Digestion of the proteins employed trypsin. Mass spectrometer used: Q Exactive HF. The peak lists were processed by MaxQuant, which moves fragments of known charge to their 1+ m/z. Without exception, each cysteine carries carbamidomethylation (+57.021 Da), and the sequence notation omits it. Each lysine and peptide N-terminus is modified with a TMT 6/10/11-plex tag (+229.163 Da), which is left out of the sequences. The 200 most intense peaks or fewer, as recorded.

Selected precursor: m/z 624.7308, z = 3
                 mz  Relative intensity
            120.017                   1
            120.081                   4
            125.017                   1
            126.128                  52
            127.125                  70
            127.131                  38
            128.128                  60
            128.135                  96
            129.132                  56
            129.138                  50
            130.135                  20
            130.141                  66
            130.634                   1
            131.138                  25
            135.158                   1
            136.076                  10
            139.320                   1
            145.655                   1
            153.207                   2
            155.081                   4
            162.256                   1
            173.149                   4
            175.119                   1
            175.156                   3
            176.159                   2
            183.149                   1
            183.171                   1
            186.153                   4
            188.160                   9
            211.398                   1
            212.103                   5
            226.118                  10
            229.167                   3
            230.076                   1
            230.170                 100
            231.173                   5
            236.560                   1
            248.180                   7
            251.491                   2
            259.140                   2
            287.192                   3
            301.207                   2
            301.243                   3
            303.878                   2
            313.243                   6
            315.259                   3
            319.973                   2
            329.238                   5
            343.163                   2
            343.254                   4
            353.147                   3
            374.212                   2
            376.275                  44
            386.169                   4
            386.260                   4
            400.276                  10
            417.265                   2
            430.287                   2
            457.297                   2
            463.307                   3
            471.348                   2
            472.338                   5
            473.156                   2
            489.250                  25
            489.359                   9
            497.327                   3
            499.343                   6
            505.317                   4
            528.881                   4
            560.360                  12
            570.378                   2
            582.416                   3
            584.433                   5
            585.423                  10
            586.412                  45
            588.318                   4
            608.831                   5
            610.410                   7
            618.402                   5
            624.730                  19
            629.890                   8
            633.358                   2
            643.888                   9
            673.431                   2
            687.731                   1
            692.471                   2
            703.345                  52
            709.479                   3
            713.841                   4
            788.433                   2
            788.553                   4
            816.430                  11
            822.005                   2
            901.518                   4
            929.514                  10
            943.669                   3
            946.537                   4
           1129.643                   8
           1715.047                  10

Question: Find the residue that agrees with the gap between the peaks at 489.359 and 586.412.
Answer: Taking the difference yields 97.053, in agreement with proline (P), residue mass 97.053.

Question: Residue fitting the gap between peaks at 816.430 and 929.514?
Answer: Gap: 113.084 | Match: leucine or isoleucine (L/I) | Residue mass: 113.084

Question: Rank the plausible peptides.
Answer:
1. ASDVDVLKPLK: 99%

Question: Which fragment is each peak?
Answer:
126.128  reporter
127.125  reporter
127.131  reporter
128.128  reporter
128.135  reporter
129.132  reporter
129.138  reporter
130.135  reporter
130.141  reporter
131.138  reporter
230.170  intact tag
231.173  intact tag M+1
301.207  b1+
376.275  y1+
471.348  y2-H2O+
472.338  y4++
489.359  y2+
528.881  y5++
586.412  y3+
624.730  p+++
643.888  b8++
788.433  a6+
816.430  b6+
901.518  a7+
929.514  b7+
943.669  y4+